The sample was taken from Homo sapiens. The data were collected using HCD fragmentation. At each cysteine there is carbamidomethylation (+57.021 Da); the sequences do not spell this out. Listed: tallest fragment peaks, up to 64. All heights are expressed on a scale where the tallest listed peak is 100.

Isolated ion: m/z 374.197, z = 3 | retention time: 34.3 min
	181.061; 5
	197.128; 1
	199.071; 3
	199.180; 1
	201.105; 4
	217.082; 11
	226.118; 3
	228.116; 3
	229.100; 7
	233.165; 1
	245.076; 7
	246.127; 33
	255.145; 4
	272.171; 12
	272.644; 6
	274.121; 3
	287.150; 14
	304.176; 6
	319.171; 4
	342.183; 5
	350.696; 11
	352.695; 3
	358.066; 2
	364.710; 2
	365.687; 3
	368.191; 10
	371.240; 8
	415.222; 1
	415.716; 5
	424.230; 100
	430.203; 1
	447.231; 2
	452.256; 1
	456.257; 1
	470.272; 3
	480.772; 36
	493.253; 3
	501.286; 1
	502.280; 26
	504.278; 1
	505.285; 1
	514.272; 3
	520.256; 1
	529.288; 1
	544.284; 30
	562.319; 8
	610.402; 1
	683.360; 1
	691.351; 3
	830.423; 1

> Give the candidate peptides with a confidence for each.
CLFRPQSGR
Confidence: confident

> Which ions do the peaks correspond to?
y3 (319.171), y4 (447.231), y5 (544.284), y5²⁺ (272.644), y6²⁺ (350.696), y7²⁺ (424.230), y8²⁺ (480.772), b2 (274.121), y4-NH3 (430.203), y6-NH3 (683.360), y6-NH3²⁺ (342.183), y7-NH3 (830.423), y7-H2O²⁺ (415.222), y7-NH3²⁺ (415.716), a2 (246.127), p-H2O³⁺ (368.191), internal PQ (226.118), internal FR (304.176), internal FRPQ (529.288)

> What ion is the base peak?
Peak m/z 424.230 -> y7²⁺: the last 7 residues (FRPQSGR), charge 2+.

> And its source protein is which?
5-hydroxymethyl-dUMP N-hydrolase (DNPH1, O43598), residues 117 to 125.

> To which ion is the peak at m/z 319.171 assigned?
m/z 319.171 is labelled y3, which refers to the last 3 residues (SGR), charge 1+.